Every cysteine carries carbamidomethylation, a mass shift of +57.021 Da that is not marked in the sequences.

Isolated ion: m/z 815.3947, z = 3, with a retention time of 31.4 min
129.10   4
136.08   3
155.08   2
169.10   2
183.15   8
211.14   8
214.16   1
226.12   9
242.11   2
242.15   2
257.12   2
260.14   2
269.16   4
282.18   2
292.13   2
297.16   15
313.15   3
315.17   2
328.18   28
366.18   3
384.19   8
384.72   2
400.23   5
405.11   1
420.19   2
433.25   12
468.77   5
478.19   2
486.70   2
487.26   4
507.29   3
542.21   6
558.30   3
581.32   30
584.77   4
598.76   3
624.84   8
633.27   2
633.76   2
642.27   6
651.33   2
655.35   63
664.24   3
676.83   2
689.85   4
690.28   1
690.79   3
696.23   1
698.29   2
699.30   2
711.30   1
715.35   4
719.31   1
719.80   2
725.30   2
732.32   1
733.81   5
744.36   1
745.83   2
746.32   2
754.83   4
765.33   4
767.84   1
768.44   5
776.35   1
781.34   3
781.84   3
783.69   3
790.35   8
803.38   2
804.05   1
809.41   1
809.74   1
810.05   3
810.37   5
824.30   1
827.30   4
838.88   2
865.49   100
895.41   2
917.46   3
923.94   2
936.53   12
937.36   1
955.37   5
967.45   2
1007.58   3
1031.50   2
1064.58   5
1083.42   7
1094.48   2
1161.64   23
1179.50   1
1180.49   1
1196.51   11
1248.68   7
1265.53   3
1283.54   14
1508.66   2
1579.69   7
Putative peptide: MKDCEYQQISPGAAPLPASPGAR - 99%
PTMs: only the fixed ones; Precursor mass error: -0.1 ppm; Bonds covered: 16 of 22
What each peak is:
865.49	y9
655.35	y7
581.32	y13(2+)
328.18	y7(2+)
1161.64	y13
297.16	internal PGAA
1283.54	b10
433.25	y9(2+)
936.53	y10
1196.51	b9
226.12	internal PGA
624.84	y14(2+)
183.15	internal PL-CO
790.35	b14(2+)
211.14	internal PL
1083.42	b8
1248.68	y14
1579.69	b14
642.27	b10(2+)
542.21	b8(2+)
768.44	y8
1064.58	y12
400.23	y4
955.37	b7
468.77	y10(2+)
827.30	b6
754.83	b13(2+)
487.26	y5
1265.53	b10-H2O
507.29	internal PGAAPL
781.84	b14-NH3(2+)
313.15	internal SPGA
664.24	b5
558.30	y6
598.76	b9(2+)
136.08	immonium Y
781.34	b14-H2O(2+)
690.79	b11(2+)
169.10	internal AP
155.08	internal PG
1508.66	b13
838.88	b15(2+)
260.14	b2
292.13	internal YQ
746.32	b13-NH3(2+)
478.19	b7(2+)
633.76	b10-NH3(2+)
745.83	b13-H2O(2+)
633.27	b10-H2O(2+)
384.72	y8(2+)
895.41	b16(2+)
242.11	internal SPG
257.12	internal QQ
282.18	internal APL
420.19	internal YQQ
242.15	internal QI
405.11	internal DCE
937.36	b7-H2O
719.31	b12(2+)
214.16	internal QI-CO

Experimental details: Sample conditions: run type: standard. Peptide fragmentation: HCD. Source: synthetic peptides.